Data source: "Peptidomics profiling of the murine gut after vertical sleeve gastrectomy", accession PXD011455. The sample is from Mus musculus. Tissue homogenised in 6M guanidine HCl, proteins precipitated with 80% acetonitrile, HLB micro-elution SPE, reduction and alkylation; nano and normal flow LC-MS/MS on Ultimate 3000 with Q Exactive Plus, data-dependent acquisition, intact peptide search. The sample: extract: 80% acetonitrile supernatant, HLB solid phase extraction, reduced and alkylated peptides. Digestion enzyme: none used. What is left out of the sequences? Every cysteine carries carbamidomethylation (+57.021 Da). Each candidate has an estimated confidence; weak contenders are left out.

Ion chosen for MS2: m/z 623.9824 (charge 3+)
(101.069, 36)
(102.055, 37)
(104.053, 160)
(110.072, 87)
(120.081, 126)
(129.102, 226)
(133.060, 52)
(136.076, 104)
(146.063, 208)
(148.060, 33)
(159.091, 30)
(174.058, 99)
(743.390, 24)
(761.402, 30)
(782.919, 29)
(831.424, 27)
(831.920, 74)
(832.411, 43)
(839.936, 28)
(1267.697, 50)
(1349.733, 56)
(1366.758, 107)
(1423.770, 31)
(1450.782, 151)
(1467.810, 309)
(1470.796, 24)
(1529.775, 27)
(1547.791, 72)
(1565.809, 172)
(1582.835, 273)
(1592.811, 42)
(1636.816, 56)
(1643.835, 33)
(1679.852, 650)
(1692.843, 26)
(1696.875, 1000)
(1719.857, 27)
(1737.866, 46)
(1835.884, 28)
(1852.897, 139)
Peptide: [+42.0106]-MNDTVTIRTRKFMTN
ID confidence: 50%
Other possibilities: [+42.0106]-MNDTVTLRTRKFMTN, probability 50%
These differ only by I and L, which have the same mass.
Observed mass: 1868.925 Da
Peak annotations, assuming the first:
104.053  imm(M)
120.081  imm(F)
133.060  y1
146.063  a1
174.058  b1
782.919  y13-H2O++
839.936  y14-H2O++
1267.697  y10
1349.733  y11-NH3
1366.758  y11
1450.782  y12-NH3
1467.810  y12
1565.809  y13-NH3
1582.835  y13
1636.816  b13
1679.852  y14-NH3
1696.875  y14
1719.857  b14-H2O
1737.866  b14